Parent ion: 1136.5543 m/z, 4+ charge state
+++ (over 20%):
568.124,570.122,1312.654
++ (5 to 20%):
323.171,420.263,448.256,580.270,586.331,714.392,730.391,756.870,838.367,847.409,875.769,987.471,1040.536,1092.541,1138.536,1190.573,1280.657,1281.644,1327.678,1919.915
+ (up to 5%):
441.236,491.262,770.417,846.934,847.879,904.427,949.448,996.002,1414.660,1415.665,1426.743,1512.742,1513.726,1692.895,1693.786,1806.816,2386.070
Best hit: SLFGEDEKELGEETEIIPTLEPLPPHEVPGHQSVFM(+15.99)NEPR
P(correct): 0.60
Annotated peaks: 838.367 b15-H2O++, 987.471 y17++, 1092.541 y19++, 1280.657 y23-CH4SO++, 1312.654 y23++, 1414.660 y12, 1415.665 y12 13C, 1513.726 y13, 1919.915 b17

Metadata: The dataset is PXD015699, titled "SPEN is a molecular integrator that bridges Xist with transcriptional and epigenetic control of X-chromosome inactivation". The material is from Mus musculus. Sample conditions: material: nuclear extract; extract: GFP-trap immunoprecipitate. The sample was digested using trypsin. The mass spectrometer used was Q Exactive HF-X, with HCD as the fragmentation method.